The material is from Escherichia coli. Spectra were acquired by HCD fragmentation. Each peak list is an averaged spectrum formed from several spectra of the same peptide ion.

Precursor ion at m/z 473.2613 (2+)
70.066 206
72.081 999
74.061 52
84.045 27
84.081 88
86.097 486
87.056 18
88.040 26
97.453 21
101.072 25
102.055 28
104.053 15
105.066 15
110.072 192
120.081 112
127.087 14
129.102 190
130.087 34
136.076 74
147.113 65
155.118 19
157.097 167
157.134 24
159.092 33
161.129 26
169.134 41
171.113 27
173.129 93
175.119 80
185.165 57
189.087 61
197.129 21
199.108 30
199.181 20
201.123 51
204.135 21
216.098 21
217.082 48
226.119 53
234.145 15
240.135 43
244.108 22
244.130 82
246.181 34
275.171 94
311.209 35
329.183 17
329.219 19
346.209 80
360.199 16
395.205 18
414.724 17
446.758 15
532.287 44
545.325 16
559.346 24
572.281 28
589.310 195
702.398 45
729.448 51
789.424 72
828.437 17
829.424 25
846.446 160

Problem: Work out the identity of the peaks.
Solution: 72.081 (imm. V); 84.081 (imm. K-NH3); 86.097 (imm. L/I); 129.102 (a2); 130.087 (y1-NH3); 147.113 (y1); 157.097 (b2); 159.092 (imm. W); 171.113 (internal LG); 173.129 (internal SL-CO); 201.123 (internal SL); 226.119 (b3-H2O); 244.108 (internal GW); 244.130 (b3); 275.171 (y2); 329.183 (y3-NH3); 346.209 (y3); 414.724 (y8-H2O²⁺); 532.287 (y4); 572.281 (y5-NH3); 589.310 (y5); 702.398 (y6); 789.424 (y7); 828.437 (y8-H2O); 829.424 (y8-NH3); 846.446 (y8)

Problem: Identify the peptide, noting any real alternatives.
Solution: VGSLGWAN[+14.0157]K [99%]

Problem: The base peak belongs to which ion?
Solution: Identity of m/z 72.081: imm. V - the immonium ion of valine.

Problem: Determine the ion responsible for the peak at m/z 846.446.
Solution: Peak m/z 846.446 -> y8: the last 8 residues (GSLGWANK), charge 1+.

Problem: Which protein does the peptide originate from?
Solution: Outer membrane porin C (ompC, P06996), residues 268 to 276.

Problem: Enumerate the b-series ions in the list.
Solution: b2 and b3.